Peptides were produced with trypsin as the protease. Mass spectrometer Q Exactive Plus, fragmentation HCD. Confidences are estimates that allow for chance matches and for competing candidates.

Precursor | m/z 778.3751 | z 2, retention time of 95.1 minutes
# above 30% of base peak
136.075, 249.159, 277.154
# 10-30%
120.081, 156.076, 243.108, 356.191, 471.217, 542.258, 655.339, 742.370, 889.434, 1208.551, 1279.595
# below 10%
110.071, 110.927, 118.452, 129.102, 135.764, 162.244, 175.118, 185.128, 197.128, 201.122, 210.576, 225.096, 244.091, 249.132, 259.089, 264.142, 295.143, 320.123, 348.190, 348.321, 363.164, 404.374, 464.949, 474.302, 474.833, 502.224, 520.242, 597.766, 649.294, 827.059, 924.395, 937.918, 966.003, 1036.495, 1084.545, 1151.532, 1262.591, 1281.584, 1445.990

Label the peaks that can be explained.
249.16 (a(2)) | 136.08 (Imm-Y) | 277.15 (b(2)) | 1279.60 (y(12)) | 742.37 (y(7)) | 156.08 (y(1)) | 889.43 (y(8)) | 1208.55 (y(11)) | 542.26 (y(5)) | 243.11 (y(2)) | 120.08 (Imm-F) | 471.22 (y(4)) | 356.19 (y(3)) | 655.34 (y(6)) | 1036.50 (y(9)) | 348.19 (b(3)) | 244.09 (internal AGD) | 1151.53 (y(10)) | 520.24 (b(5)) | 110.07 (Imm-H) | 225.10 (y(2)-H2O) | 502.22 (b(5)-H2O) | 201.12 (internal SL) | 185.13 (internal LA) | 320.12 (internal GDF) | 649.29 (b(6)-H2O) | 295.14 (internal FF)

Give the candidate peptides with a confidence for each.
YLAGDFFSLADLSH (prob. 0.99)

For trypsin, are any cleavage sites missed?
None were missed.

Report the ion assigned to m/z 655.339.
The ion at m/z 655.339 is y(6), corresponding to the last 6 residues (LADLSH), charge 1+.